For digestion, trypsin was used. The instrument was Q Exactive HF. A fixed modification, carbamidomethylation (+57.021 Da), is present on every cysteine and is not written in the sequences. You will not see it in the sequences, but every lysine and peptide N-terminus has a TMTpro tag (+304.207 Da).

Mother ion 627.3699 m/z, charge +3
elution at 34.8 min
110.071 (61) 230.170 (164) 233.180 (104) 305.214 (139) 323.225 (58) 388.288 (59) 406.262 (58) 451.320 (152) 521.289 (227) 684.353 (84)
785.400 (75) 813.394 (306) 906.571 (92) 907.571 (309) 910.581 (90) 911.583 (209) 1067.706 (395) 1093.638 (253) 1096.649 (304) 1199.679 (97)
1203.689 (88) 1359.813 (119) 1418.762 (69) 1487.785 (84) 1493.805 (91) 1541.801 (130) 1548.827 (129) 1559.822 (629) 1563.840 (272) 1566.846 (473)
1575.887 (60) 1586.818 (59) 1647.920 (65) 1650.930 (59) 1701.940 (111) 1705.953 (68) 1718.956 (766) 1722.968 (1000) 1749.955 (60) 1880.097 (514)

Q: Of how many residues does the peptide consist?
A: It has 8 residues.

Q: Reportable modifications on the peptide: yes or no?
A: No, there is none to report.

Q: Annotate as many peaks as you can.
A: 1880.097 p, 1067.706 y4, 813.394 b4, 521.289 b2, 451.320 y1, 305.214 cleaved tag, 1359.813 y6, 684.353 b3, 785.400 a4, 406.262 b1

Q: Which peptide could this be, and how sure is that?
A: TDYEPSKK
Confidence: almost certain

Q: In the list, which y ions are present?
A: y1, y4 and y6.

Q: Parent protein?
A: Pleckstrin homology domain containing A6 (Plekha6, A0A8I6AI30), residues 849 to 856.

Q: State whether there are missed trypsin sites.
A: 1, namely after K7.